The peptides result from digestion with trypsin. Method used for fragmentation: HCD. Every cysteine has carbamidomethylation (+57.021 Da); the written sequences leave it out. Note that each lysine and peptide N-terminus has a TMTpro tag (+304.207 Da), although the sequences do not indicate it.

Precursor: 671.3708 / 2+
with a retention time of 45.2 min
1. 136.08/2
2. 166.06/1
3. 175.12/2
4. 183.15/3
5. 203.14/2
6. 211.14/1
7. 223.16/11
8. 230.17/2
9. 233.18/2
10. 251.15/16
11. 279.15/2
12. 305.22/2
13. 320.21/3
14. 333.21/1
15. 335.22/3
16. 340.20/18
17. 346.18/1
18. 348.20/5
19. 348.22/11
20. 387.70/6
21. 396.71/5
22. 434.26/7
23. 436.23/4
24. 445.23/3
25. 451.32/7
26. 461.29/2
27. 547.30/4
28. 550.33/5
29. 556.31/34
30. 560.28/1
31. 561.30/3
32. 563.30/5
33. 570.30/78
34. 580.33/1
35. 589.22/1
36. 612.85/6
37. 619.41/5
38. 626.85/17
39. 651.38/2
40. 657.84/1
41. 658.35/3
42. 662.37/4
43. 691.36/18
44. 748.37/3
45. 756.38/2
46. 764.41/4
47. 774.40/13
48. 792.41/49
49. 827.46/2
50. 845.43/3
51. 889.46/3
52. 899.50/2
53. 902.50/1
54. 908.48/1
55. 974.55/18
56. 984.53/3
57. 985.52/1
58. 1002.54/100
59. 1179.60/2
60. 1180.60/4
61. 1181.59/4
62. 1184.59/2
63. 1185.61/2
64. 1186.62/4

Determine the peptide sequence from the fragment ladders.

The precursor ion at m/z 671.3708 carries charge 2+, so its neutral mass is 1340.727 Da.

y series | from C-terminus | start H2O + H+ (19.018):
y2 203.14: +184.12 = perhaps A + L/I (order unknown)
y3 340.20: +137.06 = H
y5 550.33: +210.13 = perhaps L/I + P (order unknown)
y6 651.38: +101.05 = T
y8 908.48: +257.10 = perhaps A + W, or C(+57.02) + P, or E + Q (order unknown)
Mass difference, last y ion to MH+: 433.25 = E with the terminal +304.21

Take a proton (1.007) as the start and read the b series from the N-terminus:
b1 434.26: +433.25 = E with the terminal +304.21
b2 563.30: +129.04 = E
b3 691.36: +128.06 = Q
b4 792.41: +101.05 = T
b5 889.46: +97.05 = P
b6 1002.54: +113.08 = L/I
Difference between MH+ less water and the last b ion: 321.18 = a stretch that the mass alone does not identify

These steps get as far as EEQTPLH(184.12 Da), leaving the gaps open. L = Leu or Ile.

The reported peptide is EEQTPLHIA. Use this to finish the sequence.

Gap 184.12 -> IA (184.121)
The whole peptide comes to 1340.726 Da, against 1340.727 measured.

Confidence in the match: confident, 99%
Peaks accounted for: 183.15 = int PL-CO, 203.14 = y(2), 211.14 = int PL, 223.16 = int LH-CO, 251.15 = int LH, 305.22 = cleaved tag, 340.20 = y(3), 348.20 = int PLH, 434.26 = b(1), 461.29 = int PLHI, 550.33 = y(5), 561.30 = b(7)-H2O(2+), 563.30 = b(2), 570.30 = b(7)(2+), 626.85 = b(8)(2+), 651.38 = y(6), 662.37 = parent-H2O(2+), 691.36 = b(3), 764.41 = a(4), 774.40 = b(4)-H2O, 792.41 = b(4), 889.46 = b(5), 908.48 = y(8), 974.55 = a(6), 984.53 = b(6)-H2O, 985.52 = b(6)-NH3, 1002.54 = b(6)